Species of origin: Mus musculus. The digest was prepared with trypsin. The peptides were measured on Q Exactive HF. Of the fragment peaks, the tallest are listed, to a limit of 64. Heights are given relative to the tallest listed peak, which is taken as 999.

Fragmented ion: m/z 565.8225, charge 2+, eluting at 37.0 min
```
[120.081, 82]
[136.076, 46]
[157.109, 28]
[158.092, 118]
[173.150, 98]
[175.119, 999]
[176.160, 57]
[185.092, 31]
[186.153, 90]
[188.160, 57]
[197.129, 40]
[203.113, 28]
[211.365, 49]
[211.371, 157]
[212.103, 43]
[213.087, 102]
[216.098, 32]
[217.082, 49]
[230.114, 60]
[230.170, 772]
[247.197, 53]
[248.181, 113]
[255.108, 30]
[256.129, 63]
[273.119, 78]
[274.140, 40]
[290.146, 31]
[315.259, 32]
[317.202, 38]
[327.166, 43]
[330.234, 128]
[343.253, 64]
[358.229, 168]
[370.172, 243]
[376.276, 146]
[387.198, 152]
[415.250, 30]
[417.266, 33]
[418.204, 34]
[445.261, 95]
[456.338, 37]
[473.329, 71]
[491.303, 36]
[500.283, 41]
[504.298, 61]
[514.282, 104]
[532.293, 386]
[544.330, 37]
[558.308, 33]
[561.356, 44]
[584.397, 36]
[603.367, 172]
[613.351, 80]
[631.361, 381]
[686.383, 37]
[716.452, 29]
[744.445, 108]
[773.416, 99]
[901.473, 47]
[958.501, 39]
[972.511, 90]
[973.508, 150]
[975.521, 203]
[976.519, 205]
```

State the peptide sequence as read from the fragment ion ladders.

The precursor ion at m/z 565.8225 carries charge 2+, so its neutral mass is 1129.630 Da.

y fragments, read from the C-terminus, starting with one water and one proton (19.018):
y1 175.119: +156.101 = R
y2 290.146: +115.027 = D
y3 387.198: +97.052 = P
y4 500.283: +113.085 = L/I
y6 686.383: +186.100 = a gap that may be S + V (this step gives no order)
y7 773.416: +87.033 = S
Step from the last y ion to MH+: 357.22 = Q with the terminal +229.16

The b series is read from the N-terminus and starts from a proton (1.007):
b1 358.229: +357.222 = Q with the terminal +229.16
b2 445.261: +87.032 = S
b3 532.293: +87.032 = S
b4 631.361: +99.068 = V
b5 744.445: +113.084 = L/I
MH+ minus water minus the last b ion: 368.18 = an unassigned stretch

It matches (tmt)-QSSVIPDR, which is 1129.629 Da by calculation. Telling L from I takes more than these masses.

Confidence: secure
Labelled peaks: y1-H2O = 157.109; y1-NH3 = 158.092; y1 = 175.119; PD-CO internal = 185.092; PD internal = 213.087; tag ion = 230.170; SSV-H2O internal = 256.129; y2-NH3 = 273.119; SSV internal = 274.140; y2 = 290.146; a1 = 330.234; b1 = 358.229; y3-NH3 = 370.172; y3 = 387.198; a2 = 417.266; b2 = 445.261; y4 = 500.283; a3 = 504.298; b3-H2O = 514.282; b3 = 532.293; a4 = 603.367; b4-H2O = 613.351; b4 = 631.361; y6 = 686.383; a5 = 716.452; b5 = 744.445; y7 = 773.416